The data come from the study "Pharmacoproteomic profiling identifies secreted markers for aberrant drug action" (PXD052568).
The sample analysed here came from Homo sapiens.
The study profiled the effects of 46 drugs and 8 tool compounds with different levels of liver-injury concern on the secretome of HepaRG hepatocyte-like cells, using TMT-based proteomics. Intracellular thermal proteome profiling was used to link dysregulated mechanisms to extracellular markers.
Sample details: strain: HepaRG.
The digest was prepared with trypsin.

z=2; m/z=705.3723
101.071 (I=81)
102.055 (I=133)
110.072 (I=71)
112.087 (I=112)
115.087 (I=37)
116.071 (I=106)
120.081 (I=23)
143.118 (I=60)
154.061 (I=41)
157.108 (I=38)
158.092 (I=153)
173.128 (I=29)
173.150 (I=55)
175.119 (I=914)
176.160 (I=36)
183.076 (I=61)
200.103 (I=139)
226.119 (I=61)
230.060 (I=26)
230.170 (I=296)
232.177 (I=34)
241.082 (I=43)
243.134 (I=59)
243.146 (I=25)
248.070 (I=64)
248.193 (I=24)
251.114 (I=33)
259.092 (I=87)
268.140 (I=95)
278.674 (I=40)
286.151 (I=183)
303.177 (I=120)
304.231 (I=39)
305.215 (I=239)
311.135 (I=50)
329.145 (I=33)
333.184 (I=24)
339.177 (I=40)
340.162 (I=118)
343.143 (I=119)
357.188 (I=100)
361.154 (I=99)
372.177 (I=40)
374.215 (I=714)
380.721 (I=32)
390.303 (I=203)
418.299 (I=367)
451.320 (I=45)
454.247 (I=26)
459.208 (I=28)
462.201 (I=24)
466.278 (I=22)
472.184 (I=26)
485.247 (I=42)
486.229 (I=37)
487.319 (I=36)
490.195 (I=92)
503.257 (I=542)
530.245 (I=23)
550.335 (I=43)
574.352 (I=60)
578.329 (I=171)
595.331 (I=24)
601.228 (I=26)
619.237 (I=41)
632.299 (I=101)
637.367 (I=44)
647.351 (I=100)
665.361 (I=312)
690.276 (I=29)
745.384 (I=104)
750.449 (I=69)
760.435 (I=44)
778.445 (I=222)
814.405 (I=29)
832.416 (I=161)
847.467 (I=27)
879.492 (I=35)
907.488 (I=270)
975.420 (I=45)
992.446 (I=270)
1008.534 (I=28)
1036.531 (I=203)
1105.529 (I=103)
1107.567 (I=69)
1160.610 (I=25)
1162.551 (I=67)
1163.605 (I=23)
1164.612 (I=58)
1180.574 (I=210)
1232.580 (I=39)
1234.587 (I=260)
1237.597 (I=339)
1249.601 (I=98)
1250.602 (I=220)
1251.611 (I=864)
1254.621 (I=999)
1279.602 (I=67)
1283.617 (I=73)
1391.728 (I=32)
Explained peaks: 101.071 (Q immonium); 102.055 (E immonium); 112.087 (R-17 immonium); 157.108 (y(1)-18); 158.092 (y(1)-17); 175.119 (y(1)); 200.103 (internal-AQ); 230.060 (internal-C[+57.0215]S-18); 241.082 (internal-EE-18); 243.134 (internal-LE); 248.070 (internal-C[+57.0215]S); 259.092 (internal-EE); 286.151 (y(2)-17); 303.177 (y(2)); 305.215 (intact tag); 311.135 (internal-EAQ-18); 329.145 (internal-EAQ); 343.143 (internal-C[+57.0215]SL-18); 357.188 (y(3)-17); 361.154 (internal-C[+57.0215]SL); 372.177 (internal-LEE); 374.215 (y(3)); 390.303 (a(1)); 418.299 (b(1)); 459.208 (internal-SLEE); 485.247 (y(4)-18); 486.229 (y(4)-17); 490.195 (internal-C[+57.0215]SLE); 503.257 (y(4)); 550.335 (a(2)); 578.329 (b(2)); 632.299 (y(5)); 637.367 (a(3)); 647.351 (b(3)-18); 665.361 (b(3)); 745.384 (y(6)); 750.449 (a(4)); 760.435 (b(4)-18); 778.445 (b(4)); 814.405 (y(7)-18); 832.416 (y(7)); 879.492 (a(5)); 907.488 (b(5)); 975.420 (y(8)-17); 992.446 (y(8)); 1008.534 (a(6)); 1036.531 (b(6)); 1107.567 (b(7))
Suggested sequence: [+304.2071]-LC[+57.0215]SLEEAQR (0.99)
Elemental formula: C52[13C]7H101N15[15N]2O20S
Monoisotopic mass: 1408.7305 Da
Backbone bonds with an ion: 8 of 8
Source protein: Caspase-1 (CASP1, P29466)
Location: 135-143
Observed mass: 1408.730 Da
Order not shown by the fragments: none